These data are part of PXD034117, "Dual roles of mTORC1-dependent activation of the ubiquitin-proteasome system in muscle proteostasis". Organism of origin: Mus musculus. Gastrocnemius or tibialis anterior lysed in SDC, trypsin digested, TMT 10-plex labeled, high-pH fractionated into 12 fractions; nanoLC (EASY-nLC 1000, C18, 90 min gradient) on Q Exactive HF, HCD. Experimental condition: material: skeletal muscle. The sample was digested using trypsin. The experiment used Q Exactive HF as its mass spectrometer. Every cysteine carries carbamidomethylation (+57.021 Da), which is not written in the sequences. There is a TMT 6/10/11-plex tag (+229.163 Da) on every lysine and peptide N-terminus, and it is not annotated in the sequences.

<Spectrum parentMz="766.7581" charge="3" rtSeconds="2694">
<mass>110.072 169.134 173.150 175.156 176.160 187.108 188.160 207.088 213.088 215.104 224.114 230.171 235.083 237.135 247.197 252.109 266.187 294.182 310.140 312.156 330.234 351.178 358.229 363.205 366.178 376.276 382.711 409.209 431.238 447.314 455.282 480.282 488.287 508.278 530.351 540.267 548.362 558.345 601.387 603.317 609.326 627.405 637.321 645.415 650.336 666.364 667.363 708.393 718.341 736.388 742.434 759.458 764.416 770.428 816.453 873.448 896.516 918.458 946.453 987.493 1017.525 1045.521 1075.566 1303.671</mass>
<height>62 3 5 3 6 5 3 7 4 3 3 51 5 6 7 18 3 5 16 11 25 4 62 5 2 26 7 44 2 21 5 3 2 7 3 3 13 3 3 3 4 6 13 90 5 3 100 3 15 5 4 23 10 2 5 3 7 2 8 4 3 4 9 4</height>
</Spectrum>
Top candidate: QPPDPPVDVEVHNPTAK
Chance of being right: 99%
Mods: only the fixed ones | Formula: C97[13C]8H166N24[15N]2O31 | Calculated monoisotopic mass: 2297.2421 Da | Explained intensity: 85% | Backbone bonds with an ion: 12 of 16 | Protein's organism: Mus musculus | Precursor neutral mass: 2297.252 Da | Order not shown by the fragments: P3-D4, P6-D8, V9-E10
Peak identities: [(110.072, "imm(H)"), (187.108, "internal VD-CO"), (213.088, "internal PD"), (215.104, "internal VD"), (224.114, "internal HN-CO"), (230.171, "cleaved tag"), (237.135, "internal VH"), (252.109, "internal HN"), (294.182, "internal PPV"), (310.140, "internal PPD"), (312.156, "internal PVD"), (330.234, "a1"), (351.178, "internal VHN"), (358.229, "b1"), (366.178, "internal EVH"), (376.276, "y1"), (409.209, "internal DPPV"), (447.314, "y2"), (455.282, "b2"), (508.278, "internal PPVDV"), (530.351, "y3-H2O"), (540.267, "internal PVDVE"), (548.362, "y3"), (603.317, "internal PPDPPV"), (627.405, "y4-H2O"), (637.321, "internal PPVDVE"), (645.415, "y4"), (650.336, "b4-NH3"), (667.363, "b4"), (742.434, "y5-NH3"), (759.458, "y5"), (764.416, "b5"), (816.453, "y13++"), (896.516, "y6"), (1075.566, "b8"), (1303.671, "b10")]